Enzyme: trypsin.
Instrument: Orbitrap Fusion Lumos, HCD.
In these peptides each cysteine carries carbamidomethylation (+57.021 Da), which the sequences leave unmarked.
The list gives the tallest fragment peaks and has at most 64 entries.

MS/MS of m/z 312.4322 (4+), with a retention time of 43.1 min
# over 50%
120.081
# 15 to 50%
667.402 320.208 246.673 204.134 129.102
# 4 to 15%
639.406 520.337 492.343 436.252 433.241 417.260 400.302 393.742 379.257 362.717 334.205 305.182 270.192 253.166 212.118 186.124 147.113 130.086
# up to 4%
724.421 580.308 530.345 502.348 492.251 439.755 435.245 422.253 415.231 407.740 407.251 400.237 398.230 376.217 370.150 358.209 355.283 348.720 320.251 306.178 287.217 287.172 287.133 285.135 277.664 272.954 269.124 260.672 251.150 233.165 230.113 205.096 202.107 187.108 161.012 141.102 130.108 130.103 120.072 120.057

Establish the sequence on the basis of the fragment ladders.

A neutral mass of 1245.700 Da follows from the precursor at m/z 312.4322 with charge 4+.

Start at 19.018 (water plus a proton) and follow the y series from the C-terminus:
y1 147.113: +128.095 = K
y2 204.134: +57.021 = G
y3 305.182: +101.048 = T
y4 376.217: +71.035 = A
y5 433.241: +57.024 = G
y6 580.308: +147.067 = F
Between the last y ion and the whole peptide (MH+): 666.40 = a stretch of undetermined residues

Start at 1.007 (a proton) and follow the b series from the N-terminus:
b(n) 417.260: +416.253 = a stretch of undetermined residues
b(n) 530.345: +113.085 = L/I
b(n) 667.402: +137.057 = H

These steps get as far as (416.253 Da)LHFGATGK, leaving the gaps open. Mass does not tell L from I, so L stands for either.

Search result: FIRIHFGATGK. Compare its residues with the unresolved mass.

FIR accounts for the 416.253 gap (calc. 416.254).
Calculated mass 1245.698 Da; observed 1245.700 Da.

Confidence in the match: near certain
Peaks accounted for: 120.081 = imm F; 129.102 = y1-H2O; 130.086 = y1-NH3; 147.113 = y1; 186.124 = y2-H2O; 187.108 = y2-NH3; 204.134 = y2; 205.096 = int. FG; 230.113 = int. GAT; 233.165 = a2; 251.150 = int. IH; 270.192 = int. IR; 285.135 = int. HF; 287.133 = int. GATG; 287.172 = y3-H2O; 305.182 = y3; 334.205 = b5++; 358.209 = y4-H2O; 376.217 = y4; 400.237 = b3-NH3; 407.251 = int. RIH; 407.740 = b6++; 415.231 = y5-H2O; 417.260 = b3; 433.241 = y5; 436.252 = b7++; 502.348 = a4; 520.337 = int. IRIH; 530.345 = b4; 580.308 = y6; 639.406 = a5; 667.402 = b5